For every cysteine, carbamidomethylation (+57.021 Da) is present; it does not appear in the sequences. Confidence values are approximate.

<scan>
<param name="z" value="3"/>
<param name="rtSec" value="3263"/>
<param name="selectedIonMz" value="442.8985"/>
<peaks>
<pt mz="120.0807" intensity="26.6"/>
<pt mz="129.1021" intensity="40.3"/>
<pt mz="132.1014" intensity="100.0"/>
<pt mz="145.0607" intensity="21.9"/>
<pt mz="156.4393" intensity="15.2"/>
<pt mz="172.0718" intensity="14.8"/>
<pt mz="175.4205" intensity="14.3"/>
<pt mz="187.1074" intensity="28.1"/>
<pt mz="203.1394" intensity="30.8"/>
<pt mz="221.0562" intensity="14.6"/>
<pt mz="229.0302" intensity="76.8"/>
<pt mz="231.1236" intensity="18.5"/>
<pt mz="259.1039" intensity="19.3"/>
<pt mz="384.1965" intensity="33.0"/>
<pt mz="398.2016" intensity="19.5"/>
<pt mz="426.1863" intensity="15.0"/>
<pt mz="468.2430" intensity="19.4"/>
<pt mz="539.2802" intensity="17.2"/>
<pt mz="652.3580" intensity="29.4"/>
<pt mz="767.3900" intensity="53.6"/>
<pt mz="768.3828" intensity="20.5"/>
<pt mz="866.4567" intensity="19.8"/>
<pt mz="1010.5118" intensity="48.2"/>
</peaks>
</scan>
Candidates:
1. KHCILDVSGNAI [0.99]
Modifications: only the fixed ones | Formula: C56H95N17O18S | Calculated monoisotopic mass: 1325.6762 Da | Precursor mass error: -1.9 ppm | Share of listed intensity explained: 67% | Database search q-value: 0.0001 | Order not fixed by the main ion series: K1-C3, S8-G9
Annotated peaks: 132.1014 -> y1 | 145.0607 -> int. SG | 172.0718 -> int. GN | 187.1074 -> int. VS | 203.1394 -> y2 | 259.1039 -> int. SGN | 384.1965 -> b6^2 | 398.2016 -> a3 | 426.1863 -> b3 | 468.2430 -> b8-H2O^2 | 539.2802 -> b4 | 652.3580 -> b5 | 767.3900 -> b6 | 866.4567 -> b7 | 1010.5118 -> b9

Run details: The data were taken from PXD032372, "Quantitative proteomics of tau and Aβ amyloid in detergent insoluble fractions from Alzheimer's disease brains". Taxonomy: Homo sapiens. Proteins were cut into peptides with Lys-N. Instrument: Orbitrap Eclipse; fragmentation: HCD.